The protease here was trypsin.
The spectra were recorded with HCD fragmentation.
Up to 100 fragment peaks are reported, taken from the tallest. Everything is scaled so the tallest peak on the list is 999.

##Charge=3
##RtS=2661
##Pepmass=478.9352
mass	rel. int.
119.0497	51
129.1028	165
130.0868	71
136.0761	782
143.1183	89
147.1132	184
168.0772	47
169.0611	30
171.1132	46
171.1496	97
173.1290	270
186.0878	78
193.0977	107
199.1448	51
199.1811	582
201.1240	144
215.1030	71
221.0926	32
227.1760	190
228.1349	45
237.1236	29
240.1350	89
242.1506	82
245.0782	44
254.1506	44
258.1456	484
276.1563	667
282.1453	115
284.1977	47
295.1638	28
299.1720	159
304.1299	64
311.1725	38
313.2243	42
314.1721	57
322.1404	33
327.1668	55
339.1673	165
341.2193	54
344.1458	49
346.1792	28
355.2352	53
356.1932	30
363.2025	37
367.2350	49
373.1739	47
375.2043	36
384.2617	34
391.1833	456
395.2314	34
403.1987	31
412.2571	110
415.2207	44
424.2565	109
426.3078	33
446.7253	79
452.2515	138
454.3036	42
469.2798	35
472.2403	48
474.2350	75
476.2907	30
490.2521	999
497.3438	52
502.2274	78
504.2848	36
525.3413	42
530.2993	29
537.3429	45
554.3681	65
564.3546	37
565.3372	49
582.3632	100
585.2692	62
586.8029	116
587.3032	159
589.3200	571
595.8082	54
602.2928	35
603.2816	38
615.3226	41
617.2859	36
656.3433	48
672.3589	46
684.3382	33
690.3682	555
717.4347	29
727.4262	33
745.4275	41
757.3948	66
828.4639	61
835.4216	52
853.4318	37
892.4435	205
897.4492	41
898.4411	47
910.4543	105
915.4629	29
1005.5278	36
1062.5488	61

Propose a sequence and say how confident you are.
LLQGLGYTVVDEK
P(correct): 0.99

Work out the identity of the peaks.
  490.2521 y_4
  136.0761 Y immonium
  276.1563 y_2
  199.1811 a_2
  589.3200 y_5
  690.3682 y_6
  258.1456 y_2-H2O
  391.1833 y_3
  173.1290 int(TV-CO)
  892.4435 y_8-H2O
  227.1760 b_2
  147.1132 y_1
  129.1028 y_1-H2O
  299.1720 int(LQG)
  201.1240 int(TV)
  412.2571 b_4
  193.0977 int(GY-CO)
  910.4543 y_8
  582.3632 b_6
  171.1496 int(VV-CO)
  143.1183 int(GL-CO)
  242.1506 int(LQ)
  446.7253 y_8-H2O^2
  186.0878 int(QG)
  215.1030 int(VD)
  130.0868 y_1-NH3
  554.3681 a_6
  304.1299 int(GYT-H2O)
  828.4639 b_8-H2O
  1062.5488 y_10-H2O
  314.1721 int(VVD)
  595.8082 y_11-H2O^2
  355.2352 b_3
  835.4216 y_7-H2O
  497.3438 a_5
  199.1448 int(VV)
  344.1458 int(VDE)
  565.3372 b_6-NH3
  472.2403 y_4-H2O
  373.1739 y_3-H2O
  171.1132 int(GL)
  672.3589 y_6-H2O
  228.1349 int(GLG)
  245.0782 int(DE)
  415.2207 int(TVVD)
  525.3413 b_5
  745.4275 b_7
  853.4318 y_7
  564.3546 b_6-H2O
  1005.5278 y_9-H2O
  395.2314 b_4-NH3
  384.2617 a_4
  322.1404 int(GYT)
  221.0926 int(GY)
  356.1932 int(QGLG)
  717.4347 a_7
  295.1638 y_5^2